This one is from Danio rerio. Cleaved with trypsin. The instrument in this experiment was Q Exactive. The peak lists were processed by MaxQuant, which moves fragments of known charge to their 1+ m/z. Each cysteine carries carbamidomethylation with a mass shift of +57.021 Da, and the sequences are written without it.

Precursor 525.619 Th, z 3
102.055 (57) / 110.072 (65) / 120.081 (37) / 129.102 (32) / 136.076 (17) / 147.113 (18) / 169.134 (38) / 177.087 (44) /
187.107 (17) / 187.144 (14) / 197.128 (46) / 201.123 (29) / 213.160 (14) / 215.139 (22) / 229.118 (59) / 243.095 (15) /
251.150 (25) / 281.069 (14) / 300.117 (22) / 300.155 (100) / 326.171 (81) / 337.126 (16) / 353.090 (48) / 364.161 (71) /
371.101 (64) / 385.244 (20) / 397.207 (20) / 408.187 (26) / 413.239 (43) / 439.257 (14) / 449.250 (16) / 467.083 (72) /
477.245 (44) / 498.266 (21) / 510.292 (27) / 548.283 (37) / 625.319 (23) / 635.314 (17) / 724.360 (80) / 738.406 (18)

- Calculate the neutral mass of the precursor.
  1573.835 Da [(m/z − 1.00728) × 3].

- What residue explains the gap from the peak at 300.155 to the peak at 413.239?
  Observed 113.084, residue mass 113.084, matched to leucine or isoleucine (L/I).

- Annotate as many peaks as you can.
  102.055 -> imm(E), 110.072 -> imm(H), 177.087 -> y2, 201.123 -> a2, 229.118 -> b2, 300.155 -> b3, 326.171 -> int PVE, 364.161 -> int PEH, 385.244 -> a4, 413.239 -> b4, 439.257 -> int LPVE, 477.245 -> int LPEH, 498.266 -> y5, 510.292 -> b5, 548.283 -> int PEHIA, 635.314 -> int PEHIAS, 724.360 -> y7, 738.406 -> b7

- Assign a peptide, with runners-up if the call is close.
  {"VEALPVELPEHIASA": 0.99}